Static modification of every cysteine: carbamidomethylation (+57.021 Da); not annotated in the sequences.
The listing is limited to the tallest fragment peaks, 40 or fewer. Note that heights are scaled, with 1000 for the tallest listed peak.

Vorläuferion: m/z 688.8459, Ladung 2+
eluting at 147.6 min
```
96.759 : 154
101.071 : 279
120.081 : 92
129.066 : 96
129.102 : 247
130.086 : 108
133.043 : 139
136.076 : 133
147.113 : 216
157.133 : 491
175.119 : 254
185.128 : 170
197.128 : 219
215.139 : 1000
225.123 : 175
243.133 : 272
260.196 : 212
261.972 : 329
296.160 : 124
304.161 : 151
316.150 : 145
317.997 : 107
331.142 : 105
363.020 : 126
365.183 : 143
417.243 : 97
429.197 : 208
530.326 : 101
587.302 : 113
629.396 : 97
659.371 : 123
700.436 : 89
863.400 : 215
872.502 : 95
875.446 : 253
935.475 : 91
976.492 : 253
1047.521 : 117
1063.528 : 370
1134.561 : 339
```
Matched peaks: int. IA-CO 157.133, y1+ 175.119, int. IA 185.128, a2+ 215.139, b2-H2O+ 225.123, b2+ 243.133, b3-H2O+ 296.160, y2+ 304.161, y3+ 417.243, y4+ 530.326, y5+ 659.371, y7+ 875.446, y8+ 976.492, y9+ 1063.528, y10+ 1134.561
Match: EIASTTDELIER [confident, 99%]
Mods: none; Molecular formula: C57H97N15O24; Calculated mass: 1375.6831 Da; Precursor error: -4.2 ppm; Matched intensity: 52%; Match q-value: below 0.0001; Protein: Peptidase M3A/M3B catalytic domain-containing protein (TRIADDRAFT_22587, B3RQH1); Observed mass: 1375.677 Da; Stretches of unproven order: E1-I2, T6-D7

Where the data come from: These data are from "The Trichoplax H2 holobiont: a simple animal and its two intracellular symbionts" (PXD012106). Sample from Trichoplax sp. H2. The sample: material: whole animals. The digesting enzyme was trypsin. MS instrument: Q Exactive | fragmentation: HCD.